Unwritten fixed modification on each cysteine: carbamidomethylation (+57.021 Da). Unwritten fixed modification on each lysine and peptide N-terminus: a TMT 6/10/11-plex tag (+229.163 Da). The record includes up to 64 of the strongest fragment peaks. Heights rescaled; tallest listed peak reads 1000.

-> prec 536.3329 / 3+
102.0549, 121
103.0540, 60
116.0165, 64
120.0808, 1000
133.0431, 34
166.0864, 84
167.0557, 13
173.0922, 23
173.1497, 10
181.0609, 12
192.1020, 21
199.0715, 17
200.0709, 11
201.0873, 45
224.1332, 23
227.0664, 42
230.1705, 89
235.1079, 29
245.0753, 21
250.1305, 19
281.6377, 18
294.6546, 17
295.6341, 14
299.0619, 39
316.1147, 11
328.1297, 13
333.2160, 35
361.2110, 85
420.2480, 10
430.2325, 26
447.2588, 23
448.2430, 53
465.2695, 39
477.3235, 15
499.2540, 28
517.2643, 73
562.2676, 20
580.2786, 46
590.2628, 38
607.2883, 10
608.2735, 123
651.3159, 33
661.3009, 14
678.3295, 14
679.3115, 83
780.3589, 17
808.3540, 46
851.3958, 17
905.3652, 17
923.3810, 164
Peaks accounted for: no assignments
Peptide candidates: no peptide assigned
Precursor neutral mass: 1605.977 Da

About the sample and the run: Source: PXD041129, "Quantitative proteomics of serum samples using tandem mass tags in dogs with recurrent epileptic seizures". Species sampled: Canis lupus. Serum proteins reduced, alkylated, acetone precipitated, trypsin digested, TMT six-plex labeled, combined with internal standard pool; nanoLC C18 120 min gradient, Q Exactive Plus DDA Top8. Sample details: material: serum. The digestion used trypsin.